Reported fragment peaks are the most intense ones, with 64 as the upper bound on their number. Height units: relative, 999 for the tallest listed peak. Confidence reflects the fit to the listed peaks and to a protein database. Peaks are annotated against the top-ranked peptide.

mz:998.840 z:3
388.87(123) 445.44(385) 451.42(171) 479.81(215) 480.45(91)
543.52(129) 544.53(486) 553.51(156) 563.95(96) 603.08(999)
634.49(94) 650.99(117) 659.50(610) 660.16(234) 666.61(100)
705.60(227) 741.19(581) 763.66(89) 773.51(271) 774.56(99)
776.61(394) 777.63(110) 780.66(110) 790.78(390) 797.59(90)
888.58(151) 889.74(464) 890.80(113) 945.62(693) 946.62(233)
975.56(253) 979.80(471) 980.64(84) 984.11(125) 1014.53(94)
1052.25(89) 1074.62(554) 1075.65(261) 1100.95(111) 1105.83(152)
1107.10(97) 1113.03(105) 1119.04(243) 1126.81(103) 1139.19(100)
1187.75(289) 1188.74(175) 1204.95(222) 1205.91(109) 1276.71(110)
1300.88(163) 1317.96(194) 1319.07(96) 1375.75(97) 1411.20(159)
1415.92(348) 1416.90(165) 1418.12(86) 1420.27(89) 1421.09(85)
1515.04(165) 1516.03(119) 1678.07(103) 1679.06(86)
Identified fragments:
  543.52 y(4)
  773.51 y(6) +TE
  888.58 y(7) +D
  945.62 y(8) +G
  1074.62 y(9) +E
  1187.75 y(10) +L
  650.99 y(11)²⁺ +L
  1415.92 y(12) +D
  1678.07 y(14) +YV
  634.49 b(3) +[TMTpro]-DTL
  705.60 b(4) +A
  776.61 b(5) +A
  889.74 b(6) +I
  1105.83 b(8) +SE
  1204.95 b(9) +V
  603.08 b(9)²⁺
  1317.96 b(10) +L
  790.78 b(12)²⁺ +YV
  1411.20 b(23)²⁺
  1300.88 y(11) or b(10)-NH3
  774.56 y(6) M+1
  777.63 b(5) M+1
  890.80 b(6) M+1
  946.62 y(8) M+1
  1075.65 y(9) M+1
  1188.74 y(10) M+1
  1205.91 b(9) M+1
  1319.07 b(10) M+1
  1416.90 y(12) M+1
  1679.06 y(14) M+1
Candidate peptides:
1) [TMTpro]-DTLAAISEVLYVDLLEGDTEC[Carbamidomethyl]HAR, probability 99%
PTMs: a TMTpro tag on the N-terminus and carbamidomethylation on C21 | Explained intensity: 55% | Bond coverage: 16 of 23 | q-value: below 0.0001 | Protein's organism: Homo sapiens | Precursor neutral mass: 2993.498 Da

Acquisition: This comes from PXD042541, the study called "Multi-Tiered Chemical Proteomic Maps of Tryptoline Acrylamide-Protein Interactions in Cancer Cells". Sample source (organism): Homo sapiens. Experimental condition: strain: Ramos; material: cells. Protein cleavage by trypsin. Precursors were fragmented using CID. Fragment masses are of low resolution, good to about 0.5 m/z.